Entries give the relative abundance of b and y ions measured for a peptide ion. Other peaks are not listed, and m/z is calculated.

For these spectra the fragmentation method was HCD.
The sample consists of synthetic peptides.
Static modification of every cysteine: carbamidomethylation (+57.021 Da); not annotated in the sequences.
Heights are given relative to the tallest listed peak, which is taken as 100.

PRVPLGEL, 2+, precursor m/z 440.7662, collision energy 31
132.102 | 54 "y1" / 225.645 | 6 "b4(2+)" / 254.161 | 27 "b2" / 282.187 | 4 "b5(2+)" / 310.698 | 8 "b6(2+)" / 318.166 | 2 "y3" /
353.230 | 27 "b3" / 375.219 | 8 "b7(2+)" / 450.282 | 6 "b4" / 528.303 | 5 "y5" / 563.366 | 46 "b5" / 620.388 | 94 "b6" /
749.430 | 100 "b7"

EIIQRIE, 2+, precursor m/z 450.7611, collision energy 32
148.060 | 7 "y1" / 243.134 | 12 "b2" / 329.698 | 7 "y5(2+)" / 356.218 | 11 "b3" / 417.246 | 34 "y3" / 545.304 | 87 "y4" /
640.378 | 4 "b5" / 658.388 | 100 "y5" / 771.472 | 3 "y6"

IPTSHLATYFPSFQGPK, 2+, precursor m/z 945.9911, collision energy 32
147.113 | 7 "y1" / 211.144 | 12 "b2" / 244.166 | 25 "y2" / 301.187 | 50 "y3" / 312.192 | 4 "b3" / 399.224 | 5 "b4" /
429.246 | 24 "y4" / 536.283 | 60 "b5" / 576.314 | 15 "y5" / 649.367 | 28 "b6" / 663.346 | 6 "y6" / 720.404 | 17 "b7" /
746.883 | 14 "y13(2+)" / 760.399 | 100 "y7" / 790.399 | 7 "y14(2+)" / 821.452 | 9 "b8" / 889.449 | 26 "y16(2+)" / 907.467 | 41 "y8" /
984.515 | 10 "b9" / 1070.531 | 25 "y9" / 1131.583 | 22 "b10" / 1171.578 | 45 "y10" / 1242.615 | 79 "y11" / 1355.699 | 37 "y12" /
1492.758 | 7 "y13" / 1680.838 | 5 "y15"

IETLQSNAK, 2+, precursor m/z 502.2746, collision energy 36
147.113 | 19 "y1" / 218.150 | 16 "y2" / 243.134 | 71 "b2" / 332.193 | 22 "y3" / 344.182 | 12 "b3" / 419.225 | 69 "y4" /
547.283 | 36 "y5" / 660.367 | 29 "y6" / 761.415 | 100 "y7" / 890.458 | 59 "y8"

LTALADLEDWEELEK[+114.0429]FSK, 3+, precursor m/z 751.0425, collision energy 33
147.113 | 24 "y1" / 215.139 | 71 "b2" / 234.145 | 43 "y2" / 286.176 | 42 "b3" / 381.213 | 53 "y3" / 399.260 | 13 "b4" /
433.243 | 5 "y6(2+)" / 470.297 | 8 "b5" / 585.324 | 17 "b6" / 623.351 | 74 "y4" / 655.325 | 5 "y9(2+)" / 698.408 | 8 "b7" /
712.838 | 7 "y10(2+)" / 752.394 | 87 "y5" / 777.360 | 12 "y11(2+)" / 827.451 | 5 "b8" / 833.902 | 10 "y12(2+)" / 865.478 | 77 "y6" /
891.415 | 11 "y13(2+)" / 926.934 | 16 "y14(2+)" / 942.478 | 13 "b9" / 983.476 | 11 "y15(2+)" / 994.520 | 93 "y7" / 1018.994 | 11 "y16(2+)" /
1123.563 | 100 "y8" / 1309.642 | 55 "y9" / 1424.669 | 66 "y10" / 1553.712 | 39 "y11" / 1666.796 | 7 "y12"

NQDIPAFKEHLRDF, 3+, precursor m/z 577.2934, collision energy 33
166.086 | 6 "y1" / 243.109 | 12 "b2" / 344.182 | 2 "y5(2+)" / 358.136 | 11 "b3" / 437.214 | 4 "y3" / 471.220 | 1 "b4" /
472.751 | 3 "y7(2+)" / 546.285 | 11 "y8(2+)" / 550.298 | 6 "y4" / 581.804 | 9 "y9(2+)" / 630.330 | 100 "y10(2+)" / 686.872 | 16 "y11(2+)" /
687.357 | 21 "y5" / 744.386 | 15 "y12(2+)" / 808.415 | 1 "y13(2+)" / 816.400 | 13 "y6" / 944.495 | 7 "y7" / 1091.563 | 5 "y8" /
1162.600 | 4 "y9" / 1259.653 | 6 "y10"

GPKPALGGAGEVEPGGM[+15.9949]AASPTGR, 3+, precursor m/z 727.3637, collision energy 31
155.081 | 6 "b2" / 175.119 | 2 "y1" / 232.140 | 2 "y2" / 283.176 | 8 "b3" / 339.700 | 1 "b8(2+)" / 375.219 | 2 "b9(2+)" /
403.730 | 1 "b10(2+)" / 430.241 | 21 "y4" / 451.266 | 4 "b5" / 468.251 | 7 "b11(2+)" / 509.243 | 100 "y11(2+)" / 517.273 | 24 "y5" /
517.785 | 2 "b12(2+)" / 564.350 | 9 "b6" / 582.306 | 1 "b13(2+)" / 588.310 | 21 "y6" / 621.372 | 4 "b7" / 659.347 | 20 "y7" /
678.393 | 5 "b8" / 749.430 | 8 "b9" / 806.452 | 7 "b10" / 863.404 | 7 "y9" / 865.412 | 1 "y19(2+)" / 920.425 | 13 "y10" /
935.495 | 23 "b11" / 1017.478 | 51 "y11" / 1034.563 | 11 "b12" / 1146.521 | 8 "y12" / 1163.605 | 32 "b13" / 1245.589 | 1 "y13"

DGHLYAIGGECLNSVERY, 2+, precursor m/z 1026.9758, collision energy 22
310.115 | 43 "b3" / 338.182 | 12 "y2" / 423.199 | 66 "b4" / 467.225 | 13 "y3" / 566.293 | 4 "y4" / 586.262 | 61 "b5" /
653.325 | 8 "y5" / 657.299 | 75 "b6" / 767.368 | 13 "y6" / 770.383 | 100 "b7" / 827.405 | 25 "b8" / 872.422 | 8 "y15(2+)" /
880.452 | 5 "y7" / 884.426 | 7 "b9" / 936.439 | 32 "b17(2+)" / 940.952 | 50 "y16(2+)" / 969.462 | 35 "y17(2+)" / 1013.469 | 6 "b10" /
1040.483 | 17 "y8" / 1226.547 | 22 "y10" / 1283.568 | 71 "y11" / 1396.653 | 23 "y12" / 1467.690 | 17 "y13" / 1586.727 | 5 "b15" /
1630.753 | 7 "y14"